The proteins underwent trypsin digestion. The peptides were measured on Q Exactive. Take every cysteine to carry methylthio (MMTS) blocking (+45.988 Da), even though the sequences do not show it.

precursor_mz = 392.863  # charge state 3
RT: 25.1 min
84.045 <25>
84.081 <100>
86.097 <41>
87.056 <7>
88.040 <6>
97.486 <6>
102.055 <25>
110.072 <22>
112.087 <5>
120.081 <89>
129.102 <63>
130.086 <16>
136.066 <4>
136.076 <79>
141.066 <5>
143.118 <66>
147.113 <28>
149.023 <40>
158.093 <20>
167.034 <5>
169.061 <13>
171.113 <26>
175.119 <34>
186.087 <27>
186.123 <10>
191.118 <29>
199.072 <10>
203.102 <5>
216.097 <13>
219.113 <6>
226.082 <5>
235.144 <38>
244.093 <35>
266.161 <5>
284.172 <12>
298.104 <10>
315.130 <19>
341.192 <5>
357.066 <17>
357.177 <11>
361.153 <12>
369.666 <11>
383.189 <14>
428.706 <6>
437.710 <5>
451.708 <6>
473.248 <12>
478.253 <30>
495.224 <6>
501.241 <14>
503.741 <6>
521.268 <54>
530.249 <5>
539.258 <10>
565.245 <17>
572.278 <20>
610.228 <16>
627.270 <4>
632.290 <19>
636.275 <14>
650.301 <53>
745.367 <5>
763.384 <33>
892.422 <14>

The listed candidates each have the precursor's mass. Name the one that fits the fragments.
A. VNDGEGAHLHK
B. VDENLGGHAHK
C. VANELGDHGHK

C, that is, VANELGDHGHK.

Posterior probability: 0.99
Assigned peaks:
ion	m/z
y(1)	147.113
y(2)	284.172
y(3)	341.192
y(4)	478.253
y(6)	650.301
y(7)	763.384
y(8)	892.422
y(9)²⁺	503.741
y(10)²⁺	539.258
b(2)	171.113
y(1)-H2O	129.102
y(1)-NH3	130.086
y(2)-H2O	266.161
y(6)-H2O	632.290
y(7)-H2O	745.367
y(8)-H2O²⁺	437.710
y(9)-NH3²⁺	495.224
y(10)-H2O²⁺	530.249
a(2)	143.118
ANE internal	315.130
NEL internal	357.177
immonium E-H2O	84.045
immonium K-NH3	84.081
immonium L/I	86.097
immonium N	87.056
immonium D	88.040
immonium E	102.055
immonium H	110.072